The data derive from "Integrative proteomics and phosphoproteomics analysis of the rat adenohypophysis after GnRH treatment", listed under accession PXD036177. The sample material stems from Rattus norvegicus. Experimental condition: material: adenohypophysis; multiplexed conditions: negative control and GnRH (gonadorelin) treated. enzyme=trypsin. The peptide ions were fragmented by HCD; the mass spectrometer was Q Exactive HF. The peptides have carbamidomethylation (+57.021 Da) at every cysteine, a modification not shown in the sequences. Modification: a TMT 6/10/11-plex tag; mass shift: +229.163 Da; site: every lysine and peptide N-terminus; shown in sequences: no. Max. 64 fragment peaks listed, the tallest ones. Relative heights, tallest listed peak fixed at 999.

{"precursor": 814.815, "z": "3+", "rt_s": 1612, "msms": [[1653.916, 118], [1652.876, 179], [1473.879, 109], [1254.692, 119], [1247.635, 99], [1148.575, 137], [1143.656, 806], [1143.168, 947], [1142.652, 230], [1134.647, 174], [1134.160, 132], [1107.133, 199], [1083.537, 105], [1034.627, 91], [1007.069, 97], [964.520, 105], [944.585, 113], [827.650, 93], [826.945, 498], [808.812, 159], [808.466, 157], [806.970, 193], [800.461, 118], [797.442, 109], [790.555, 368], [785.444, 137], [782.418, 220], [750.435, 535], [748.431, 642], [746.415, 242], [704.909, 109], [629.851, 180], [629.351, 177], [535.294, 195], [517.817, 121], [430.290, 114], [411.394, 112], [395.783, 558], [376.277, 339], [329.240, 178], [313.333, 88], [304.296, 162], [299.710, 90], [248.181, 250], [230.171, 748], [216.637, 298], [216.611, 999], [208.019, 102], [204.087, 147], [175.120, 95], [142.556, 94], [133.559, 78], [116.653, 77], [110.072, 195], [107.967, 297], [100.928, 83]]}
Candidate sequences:
- TVTEYKVEEDGKK, 90%
Mods: only the fixed ones; Molecular formula: C98[13C]16H188N20[15N]4O33; Calculated monoisotopic mass: 2441.4189 Da; Explained intensity: 26%; Bond coverage: 4 of 12; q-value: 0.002; From protein: Eukaryotic translation initiation factor 3 subunit G (Eif3g, Q5RK09); Taxon: Rattus norvegicus; Observed mass: 2441.423 Da
What each peak is: y1 at 376.28, y3 at 790.56, y3^2+ at 395.78, y5 at 1034.63, y5^2+ at 517.82, y11^2+ at 1007.07, b2 at 430.29, b8^2+ at 704.91, b10 at 1652.88, b10^2+ at 826.95, precursor-H2O^3+ at 808.81, tag ion at 230.17